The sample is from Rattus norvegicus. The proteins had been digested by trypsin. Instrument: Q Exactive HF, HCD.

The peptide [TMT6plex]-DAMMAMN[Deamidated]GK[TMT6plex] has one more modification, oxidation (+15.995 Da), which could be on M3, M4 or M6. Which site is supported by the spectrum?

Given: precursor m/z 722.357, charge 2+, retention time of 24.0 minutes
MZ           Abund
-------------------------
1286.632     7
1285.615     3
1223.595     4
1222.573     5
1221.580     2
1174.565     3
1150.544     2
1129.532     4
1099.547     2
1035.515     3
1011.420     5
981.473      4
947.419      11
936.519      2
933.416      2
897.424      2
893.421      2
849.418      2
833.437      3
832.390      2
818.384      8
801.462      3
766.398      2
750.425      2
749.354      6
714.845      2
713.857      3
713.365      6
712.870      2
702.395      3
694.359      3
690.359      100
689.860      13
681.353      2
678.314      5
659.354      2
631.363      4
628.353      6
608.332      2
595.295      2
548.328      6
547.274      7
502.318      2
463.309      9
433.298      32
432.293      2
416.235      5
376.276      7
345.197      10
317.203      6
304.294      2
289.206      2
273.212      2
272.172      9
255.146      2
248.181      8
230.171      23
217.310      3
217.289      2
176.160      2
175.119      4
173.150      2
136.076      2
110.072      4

The residue carrying it is M6: [TMT6plex]-DAMMAM[Oxidation]N[Deamidated]GK[TMT6plex]. A fit to b4 at 678.314, b5 at 749.354 and y5 at 766.398 is obtained with M6 and not with M4. When tested against b3 at 547.274, b4 at 678.314 and b5 at 749.354, the placement at M6 holds and the placement at M3 does not.

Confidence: secure
Peak assignments: y1 = 376.276; y2 = 433.298; y3 = 548.328; y5 = 766.398; b1 = 345.197; b2 = 416.235; b3 = 547.274; b4 = 678.314; b5 = 749.354; b7 = 1011.420; y4-CH4SO = 631.363; y5-CH4SO = 702.395; y6-CH4SO = 833.437; y8-CH4SO = 1035.515; b6-CH4SO = 832.390; b7-CH4SO = 947.419; a1 = 317.203; precursor-CH4SO 2+ = 690.359; tag ion = 230.171